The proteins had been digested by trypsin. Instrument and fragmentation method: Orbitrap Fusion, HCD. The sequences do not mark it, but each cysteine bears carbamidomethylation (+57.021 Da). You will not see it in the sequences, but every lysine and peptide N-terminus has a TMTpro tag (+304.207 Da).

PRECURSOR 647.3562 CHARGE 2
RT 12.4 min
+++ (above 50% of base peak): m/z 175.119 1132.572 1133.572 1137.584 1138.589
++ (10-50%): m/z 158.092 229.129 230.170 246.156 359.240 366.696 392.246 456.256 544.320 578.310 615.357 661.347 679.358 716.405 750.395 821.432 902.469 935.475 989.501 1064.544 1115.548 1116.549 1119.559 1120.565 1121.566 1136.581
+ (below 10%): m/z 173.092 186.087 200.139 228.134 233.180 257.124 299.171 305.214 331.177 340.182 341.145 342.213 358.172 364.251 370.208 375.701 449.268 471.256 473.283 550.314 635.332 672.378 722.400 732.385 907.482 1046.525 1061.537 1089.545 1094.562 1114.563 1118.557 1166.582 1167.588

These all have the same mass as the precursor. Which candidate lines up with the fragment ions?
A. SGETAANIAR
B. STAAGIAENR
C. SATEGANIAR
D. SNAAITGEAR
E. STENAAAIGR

Answer: A

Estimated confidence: secure
Labelled peaks: y1 at 175.119 | y7 at 716.405 | b7 at 935.475 | b5 at 750.395 | b6 at 821.432 | b4 at 679.358 | b3 at 578.310 | y1-NH3 at 158.092 | b4-H2O at 661.347 | b1 at 392.246 | y4-NH3 at 456.256 | y2 at 246.156 | y6 at 615.357 | y2-NH3 at 229.129 | y9 at 902.469 | y5 at 544.320 | y3 at 359.240 | y4 at 473.283 | whole tag at 305.214 | ANI internal at 299.171 | AN internal at 186.087 | NI-CO internal at 200.139 | y3-NH3 at 342.213 | AAN internal at 257.124 | a3 at 550.314 | NI internal at 228.134 | a1 at 364.251 | b2 at 449.268 | TAAN internal at 358.172 | AANI internal at 370.208 | b5-H2O at 732.385 | a7 at 907.482 | a5 at 722.400 | TA internal at 173.092